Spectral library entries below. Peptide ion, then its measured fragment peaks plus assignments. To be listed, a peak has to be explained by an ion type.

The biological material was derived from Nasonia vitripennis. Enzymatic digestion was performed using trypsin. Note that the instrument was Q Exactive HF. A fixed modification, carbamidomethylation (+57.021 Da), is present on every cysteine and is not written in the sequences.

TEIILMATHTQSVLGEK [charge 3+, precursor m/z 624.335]
* 129.102 227 (y1-H2O)
* 130.086 92 (y1-NH3)
* 147.112 116 (y1)
* 199.180 296 (internal-II-CO)
* 203.102 629 (a2)
* 215.138 97 (internal-EI-CO)
* 217.136 189 (internal-LM-CO)
* 227.175 280 (internal-II)
* 231.097 999 (b2)
* 243.133 48 (internal-EI)
* 245.130 86 (internal-LM)
* 333.175 148 (y3)
* 340.256 75 (internal-IIL)
* 344.181 331 (b3)
* 358.215 44 (internal-ILM)
* 446.262 107 (y4)
* 457.262 63 (b4)
* 490.759 48 (y9-H2O^2+)
* 499.761 88 (y9^2+)
* 550.286 75 (y10^2+)
* 576.800 50 (y11-H2O^2+)
* 585.808 146 (y11^2+)
* 632.357 64 (y6)
* 642.318 105 (y12-H2O^2+)
* 651.328 314 (y12^2+)
* 698.862 82 (y13-H2O^2+)
* 707.870 421 (y13^2+)
* 760.412 71 (y7)
* 764.412 263 (y14^2+)
* 820.957 184 (y15^2+)
* 861.465 215 (y8)
* 998.524 185 (y9)
* 1082.549 50 (y10-NH3)
* 1099.569 166 (y10)
* 1170.609 179 (y11)
* 1301.646 112 (y12)
Confidence: 99%

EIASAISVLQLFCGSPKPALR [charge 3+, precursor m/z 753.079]
* 175.119 177 (y1)
* 201.123 70 (internal-IS)
* 215.139 999 (a2)
* 225.123 96 (b2-H2O)
* 242.149 139 (internal-LQ)
* 243.133 288 (b2)
* 272.159 67 (internal-IAS)
* 296.160 197 (b3-H2O)
* 300.190 67 (internal-ISV)
* 314.171 96 (b3)
* 383.193 179 (b4-H2O)
* 454.229 219 (b5-H2O)
* 456.292 304 (y4)
* 472.238 92 (b5)
* 493.271 79 (y9^2+)
* 566.799 87 (y10^2+)
* 567.306 92 (y10^2+ M+1)
* 623.341 132 (y11^2+)
* 678.864 112 (y12-NH3^2+)
* 681.441 227 (y6)
* 687.370 141 (y12^2+)
* 743.912 411 (y13^2+)
* 768.474 69 (y7)
* 793.448 155 (y14^2+)
* 825.491 232 (y8)
* 836.963 539 (y15^2+)
* 893.505 302 (y16^2+)
* 929.018 93 (y17^2+)
* 972.533 135 (y18^2+)
* 985.525 375 (y9)
* 1008.062 218 (y19^2+)
* 1114.578 71 (y10-H2O)
* 1115.582 83 (y10-H2O M+1)
* 1132.592 523 (y10)
* 1245.674 337 (y11)
* 1373.735 194 (y12)
* 1486.824 157 (y13)
Confidence: 90%

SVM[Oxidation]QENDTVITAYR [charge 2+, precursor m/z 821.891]
* 136.076 79 (Imm-Y)
* 159.113 279 (a2)
* 173.127 45 (internal-TV-CO)
* 175.119 256 (y1)
* 187.108 235 (b2)
* 201.123 41 (internal-TV)
* 247.110 33 (internal-VM[Oxidation])
* 270.143 94 (b3-CH4SO)
* 276.101 436 (internal-M[Oxidation]Q)
* 334.143 304 (b3)
* 338.181 263 (y2)
* 405.142 194 (internal-M[Oxidation]QE)
* 409.220 313 (y3)
* 462.200 43 (b4)
* 510.266 935 (y4)
* 519.187 38 (internal-M[Oxidation]QEN)
* 527.242 37 (b5-CH4SO)
* 591.240 135 (b5)
* 623.350 639 (y5)
* 646.808 48 (y11-NH3^2+)
* 696.840 95 (y12-CH4SO^2+)
* 719.837 39 (y12-H2O^2+)
* 720.321 122 (y12-NH3^2+)
* 722.415 300 (y6)
* 728.834 139 (y12^2+)
* 904.337 33 (b8-NH3)
* 938.496 412 (y8)
* 1052.535 999 (y9)
* 1163.557 109 (y10-H2O)
* 1181.574 722 (y10)
* 1291.618 87 (y11-H2O)
* 1292.617 222 (y11-NH3)
* 1309.636 613 (y11)
* 1456.656 75 (y12)
Confidence: 99%

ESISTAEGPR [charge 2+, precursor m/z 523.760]
* 86.097 999 (Imm-L/I)
* 102.055 89 (a1)
* 173.128 100 (internal-SI-CO)
* 175.119 61 (y1)
* 189.086 150 (a2)
* 199.071 169 (b2-H2O)
* 201.123 82 (internal-SI)
* 217.082 178 (b2)
* 312.156 166 (b3-H2O)
* 329.192 277 (y3)
* 399.183 55 (b4-H2O)
* 458.235 166 (y4)
* 529.271 399 (y5)
* 630.320 344 (y6)
* 699.344 26 (y7-H2O)
* 717.352 919 (y7)
* 830.434 138 (y8)
Confidence: 99%